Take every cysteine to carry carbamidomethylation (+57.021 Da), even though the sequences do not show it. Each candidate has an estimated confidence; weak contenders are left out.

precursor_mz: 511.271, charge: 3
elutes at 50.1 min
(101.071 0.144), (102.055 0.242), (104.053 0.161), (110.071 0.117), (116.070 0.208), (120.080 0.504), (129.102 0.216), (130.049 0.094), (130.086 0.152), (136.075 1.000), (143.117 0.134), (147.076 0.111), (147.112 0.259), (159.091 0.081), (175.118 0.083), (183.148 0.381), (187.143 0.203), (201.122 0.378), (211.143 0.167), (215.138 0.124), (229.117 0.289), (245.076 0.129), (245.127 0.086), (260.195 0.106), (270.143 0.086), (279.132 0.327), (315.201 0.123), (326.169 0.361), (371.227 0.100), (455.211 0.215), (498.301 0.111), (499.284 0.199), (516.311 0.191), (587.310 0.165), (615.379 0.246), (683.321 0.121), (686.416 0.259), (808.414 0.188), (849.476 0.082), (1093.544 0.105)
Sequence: VEPIDEYAVQQLK
Confidence: 99%
Close rivals: none found
Modifications: none; Calculated mass: 1530.7930 Da; Intensity explained: 66%; Bond coverage: 9 of 12; Neutral mass: 1530.791 Da
Assignments: 101.071 immonium Q, 102.055 immonium E, 129.102 y1-H2O, 130.086 y1-NH3, 136.075 immonium Y, 147.112 y1, 183.148 int(PI-CO), 201.122 a2, 211.143 int(PI), 229.117 b2, 245.076 int(DE), 260.195 y2, 326.169 b3, 371.227 y3-NH3, 455.211 int(EPID), 498.301 y4-H2O, 499.284 y4-NH3, 516.311 y4, 615.379 y5, 683.321 b6, 686.416 y6, 849.476 y7, 1093.544 y9

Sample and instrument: The biological material was derived from Actinia fragacea. Sample details: extract: SDT buffer protein extract, trypsin digest. The enzyme used for digestion was trypsin. Instrument: Q Exactive HF (fragmentation by HCD).